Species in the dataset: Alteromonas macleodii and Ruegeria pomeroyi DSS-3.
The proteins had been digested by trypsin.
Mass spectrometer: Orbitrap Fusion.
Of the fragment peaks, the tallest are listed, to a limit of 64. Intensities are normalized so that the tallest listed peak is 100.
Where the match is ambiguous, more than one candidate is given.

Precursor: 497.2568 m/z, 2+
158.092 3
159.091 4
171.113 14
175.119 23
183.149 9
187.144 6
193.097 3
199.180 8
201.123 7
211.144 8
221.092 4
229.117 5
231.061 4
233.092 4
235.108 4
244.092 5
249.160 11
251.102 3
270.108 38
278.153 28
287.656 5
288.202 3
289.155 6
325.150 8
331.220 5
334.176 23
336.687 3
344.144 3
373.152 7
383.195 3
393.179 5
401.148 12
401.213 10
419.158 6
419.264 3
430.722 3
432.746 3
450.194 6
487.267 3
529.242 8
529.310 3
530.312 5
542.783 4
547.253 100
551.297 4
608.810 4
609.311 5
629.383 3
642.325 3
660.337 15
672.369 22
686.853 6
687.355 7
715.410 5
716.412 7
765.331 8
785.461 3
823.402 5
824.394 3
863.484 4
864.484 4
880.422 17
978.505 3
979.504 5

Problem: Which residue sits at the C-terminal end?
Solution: Lysine, i.e. K.

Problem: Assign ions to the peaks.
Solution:
mz,ion
278.153,y2
393.179,y3
547.253,y5
660.337,y6
823.402,y7
880.422,y8
171.113,b2
334.176,b3
529.242,y5-18
642.325,y6-18
270.108,internal-PGD
383.195,internal-LPGD
401.148,internal-PGDM

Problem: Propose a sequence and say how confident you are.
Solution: LGYLPGDMK 0.99

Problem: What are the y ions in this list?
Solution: y2, y3, y5, y6, y7 and y8.

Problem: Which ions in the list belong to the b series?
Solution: b2 and b3.